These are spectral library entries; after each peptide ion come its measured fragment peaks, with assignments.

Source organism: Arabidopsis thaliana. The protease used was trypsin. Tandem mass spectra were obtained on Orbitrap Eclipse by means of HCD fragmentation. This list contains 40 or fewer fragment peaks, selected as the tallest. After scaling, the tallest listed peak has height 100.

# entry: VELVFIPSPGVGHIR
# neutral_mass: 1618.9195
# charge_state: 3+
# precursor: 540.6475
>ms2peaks
102.055  3 "immonium E"
120.080  15 "immonium F"
129.102  4 "internal GV-CO"
136.075  5
155.117  13
157.096  12 "internal GV"
175.118  4 "y1"
185.091  19 "internal PS"
185.164  14 "internal LV-CO"
201.123  34 "a2"
203.121  14
211.144  4 "internal IP"
213.159  20 "internal LV"
215.137  4 "internal EL-CO"
219.148  11 "internal VF-CO"
229.117  67 "b2"
233.164  24 "internal FI-CO"
243.135  7 "internal EL"
247.143  18 "internal VF"
261.159  6 "internal FI"
342.201  28 "b3"
360.227  20 "internal LVF"
368.217  73 "y7^2"
411.734  9 "y8^2"
413.272  5 "a4"
441.270  4 "b4"
460.258  37 "y9^2"
482.282  12 "y4"
489.271  7 "internal ELVF"
490.283  3
516.804  7 "y10^2"
587.350  4
638.373  15 "y6"
735.427  59 "y7"
822.456  16 "y8"
850.466  23
901.505  3 "y9-H2O"
919.509  100 "y9"
981.499  5
1032.583  3 "y10"
Certainty: confident, 99%

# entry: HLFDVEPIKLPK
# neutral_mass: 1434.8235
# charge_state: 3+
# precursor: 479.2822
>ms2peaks
102.054  57 "immonium E"
110.071  44 "immonium H"
120.080  34 "immonium F"
129.102  45 "y1-H2O"
130.065  13
147.112  21 "y1"
175.118  17
181.654  12
183.148  17 "internal PI-CO"
199.179  16
211.143  14 "internal PI"
223.155  42 "a2"
226.154  20 "y2-H2O"
242.185  8 "internal IK"
244.165  64 "y2"
251.150  74 "b2"
339.239  45 "y3-H2O"
342.731  9
348.243  65 "y6^2"
357.250  18 "y3"
380.207  14 "b3-H2O"
383.265  24
403.759  20 "y7-H2O^2"
434.313  15
447.252  10
452.323  68 "internal PIKL"
485.344  22 "y4"
513.245  100 "b4"
584.317  37 "a5"
598.429  15 "y5"
604.868  20
612.313  100 "b5"
668.895  14
684.264  10
695.479  71 "y6"
741.353  39 "b6"
826.329  9
827.310  10
849.346  9
1152.708  9
Certainty: confident, 99%